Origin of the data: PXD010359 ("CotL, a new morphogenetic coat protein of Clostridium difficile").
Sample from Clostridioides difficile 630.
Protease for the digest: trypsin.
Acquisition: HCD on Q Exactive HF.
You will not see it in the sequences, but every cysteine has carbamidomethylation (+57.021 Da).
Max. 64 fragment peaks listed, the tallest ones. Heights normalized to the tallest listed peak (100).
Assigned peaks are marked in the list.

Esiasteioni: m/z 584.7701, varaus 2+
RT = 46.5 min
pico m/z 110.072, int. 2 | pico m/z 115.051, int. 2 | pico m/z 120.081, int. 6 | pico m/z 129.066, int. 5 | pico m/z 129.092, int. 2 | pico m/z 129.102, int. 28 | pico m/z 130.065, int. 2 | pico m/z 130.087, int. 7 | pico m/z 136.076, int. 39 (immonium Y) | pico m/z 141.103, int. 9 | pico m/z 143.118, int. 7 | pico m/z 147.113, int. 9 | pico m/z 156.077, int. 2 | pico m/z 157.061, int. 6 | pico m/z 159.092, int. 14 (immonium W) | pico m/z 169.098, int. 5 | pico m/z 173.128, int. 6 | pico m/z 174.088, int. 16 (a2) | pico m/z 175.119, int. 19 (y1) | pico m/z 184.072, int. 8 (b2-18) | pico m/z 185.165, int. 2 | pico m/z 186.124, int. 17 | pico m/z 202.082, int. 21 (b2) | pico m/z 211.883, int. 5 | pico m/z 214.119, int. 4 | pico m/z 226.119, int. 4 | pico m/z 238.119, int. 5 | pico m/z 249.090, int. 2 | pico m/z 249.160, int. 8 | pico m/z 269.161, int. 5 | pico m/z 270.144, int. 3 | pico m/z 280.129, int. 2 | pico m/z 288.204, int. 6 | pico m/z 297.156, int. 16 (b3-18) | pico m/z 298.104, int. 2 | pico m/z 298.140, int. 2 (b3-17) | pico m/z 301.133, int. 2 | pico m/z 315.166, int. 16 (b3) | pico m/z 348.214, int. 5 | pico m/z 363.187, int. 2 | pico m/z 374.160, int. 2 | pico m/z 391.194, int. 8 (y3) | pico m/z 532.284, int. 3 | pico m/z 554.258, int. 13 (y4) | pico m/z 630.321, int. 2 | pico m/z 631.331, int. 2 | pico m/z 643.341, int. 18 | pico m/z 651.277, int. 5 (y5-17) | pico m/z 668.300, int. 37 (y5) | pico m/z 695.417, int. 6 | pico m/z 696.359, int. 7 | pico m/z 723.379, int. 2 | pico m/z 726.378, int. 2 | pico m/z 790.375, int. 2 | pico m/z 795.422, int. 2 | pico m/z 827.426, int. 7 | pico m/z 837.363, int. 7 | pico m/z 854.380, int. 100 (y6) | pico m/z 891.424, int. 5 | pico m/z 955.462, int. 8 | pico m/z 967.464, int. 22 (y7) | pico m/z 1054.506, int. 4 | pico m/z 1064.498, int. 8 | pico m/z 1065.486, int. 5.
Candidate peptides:
1. NSIWNYSER 0.99
Modified residues: none | Theoretical neutral mass: 1167.5309 Da | Intensity explained: 56% | Species: Clostridioides difficile | Measured neutral mass: 1167.526 Da